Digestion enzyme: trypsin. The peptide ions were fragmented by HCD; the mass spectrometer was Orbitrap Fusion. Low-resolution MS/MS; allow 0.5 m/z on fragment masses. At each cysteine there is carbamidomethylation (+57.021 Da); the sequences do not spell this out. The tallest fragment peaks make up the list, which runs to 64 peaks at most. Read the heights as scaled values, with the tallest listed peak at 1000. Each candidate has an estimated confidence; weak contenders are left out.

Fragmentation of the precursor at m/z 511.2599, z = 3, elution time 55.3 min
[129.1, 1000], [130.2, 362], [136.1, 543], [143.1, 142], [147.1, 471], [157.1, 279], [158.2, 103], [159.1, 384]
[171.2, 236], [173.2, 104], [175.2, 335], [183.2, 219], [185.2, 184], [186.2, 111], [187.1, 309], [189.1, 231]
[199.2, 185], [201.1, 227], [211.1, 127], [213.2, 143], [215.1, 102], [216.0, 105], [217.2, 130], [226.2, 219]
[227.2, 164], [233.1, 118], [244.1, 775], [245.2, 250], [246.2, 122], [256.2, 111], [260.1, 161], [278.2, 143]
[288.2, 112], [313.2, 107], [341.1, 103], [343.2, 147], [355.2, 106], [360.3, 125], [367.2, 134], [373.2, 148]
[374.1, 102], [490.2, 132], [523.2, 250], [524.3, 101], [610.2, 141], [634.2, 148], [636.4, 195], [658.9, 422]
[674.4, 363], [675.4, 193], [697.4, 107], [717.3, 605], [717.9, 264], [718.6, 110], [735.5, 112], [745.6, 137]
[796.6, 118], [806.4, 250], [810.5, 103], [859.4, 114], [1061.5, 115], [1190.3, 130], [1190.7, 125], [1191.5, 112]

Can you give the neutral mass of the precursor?
1530.758 Da, from (m/z − 1.00728) × 3.

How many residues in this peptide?
Length: 14 residues.

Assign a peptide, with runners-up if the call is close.
1) VSFRPSAIGEDEPK	confident

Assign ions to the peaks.
129.1: y1-H2O; 147.1: y1; 159.1: a2; 187.1: b2; 226.2: y2-H2O; 244.1: y2; 355.2: y3-H2O; 373.2: y3; 490.2: b4; 523.2: b10^2; 674.4: b6 or y6; 717.3: y13^2

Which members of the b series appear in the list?
b2, b4 and b10.

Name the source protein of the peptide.
STAS domain-containing protein (AB1Y20_006536, A0AB34IYD1), residues 314 to 327.

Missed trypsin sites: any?
Count: 0.

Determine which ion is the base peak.
Ion y1-H2O is the peak at m/z 129.1: the last residue (K), charge 1+ after loss of water.